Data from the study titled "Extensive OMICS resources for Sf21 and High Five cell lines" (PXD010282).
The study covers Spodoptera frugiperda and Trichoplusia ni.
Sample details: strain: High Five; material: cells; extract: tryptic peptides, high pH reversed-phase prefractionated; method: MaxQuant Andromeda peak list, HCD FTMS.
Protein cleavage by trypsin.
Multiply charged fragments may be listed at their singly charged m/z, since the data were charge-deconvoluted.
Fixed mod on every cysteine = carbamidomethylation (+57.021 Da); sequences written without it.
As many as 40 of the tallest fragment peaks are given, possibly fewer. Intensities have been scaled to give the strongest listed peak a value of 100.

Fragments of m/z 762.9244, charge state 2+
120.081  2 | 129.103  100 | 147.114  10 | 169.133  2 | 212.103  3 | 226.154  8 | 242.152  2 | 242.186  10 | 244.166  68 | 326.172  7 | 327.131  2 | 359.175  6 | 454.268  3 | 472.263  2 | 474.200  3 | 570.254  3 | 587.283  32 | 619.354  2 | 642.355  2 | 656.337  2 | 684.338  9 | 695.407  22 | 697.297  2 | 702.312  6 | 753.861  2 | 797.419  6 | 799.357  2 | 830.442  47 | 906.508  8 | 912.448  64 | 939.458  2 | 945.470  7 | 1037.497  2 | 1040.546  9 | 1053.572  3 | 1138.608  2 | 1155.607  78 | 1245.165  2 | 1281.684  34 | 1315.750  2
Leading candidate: AGLKPIDPNFIDPK (99%)
Mods: none
Formula: C71H113N17O20
Mass error: -0.3 ppm
Matched intensity: 83%
Bonds covered: 8 of 13
From protein: NADH dehydrogenase [ubiquinone] 1 beta subcomplex subunit 11, mitochondrial (LOC113508027, A0A7E5X0T8)
Organism: Trichoplusia ni
Precursor neutral mass: 1523.834 Da
Order not fixed by the main ion series: A1-L3, P5-I6, P8-N9, I11-D12
Ion assignments: 120.081 is F immonium, 129.103 is y1-H2O, 147.114 is y1, 212.103 is int. PN, 226.154 is y2-H2O, 242.152 is b3, 242.186 is int. LK, 244.166 is y2, 326.172 is int. PID, 327.131 is int. DPN, 359.175 is int. PNF, 454.268 is y4-H2O, 474.200 is int. DPNF, 587.283 is int. PNFID, 619.354 is y5, 642.355 is y11 2+, 684.338 is int. PIDPNF, 695.407 is b7, 830.442 is y7, 906.508 is b9, 945.470 is y8, 1040.546 is y9-H2O, 1053.572 is b10, 1155.607 is y10, 1281.684 is b12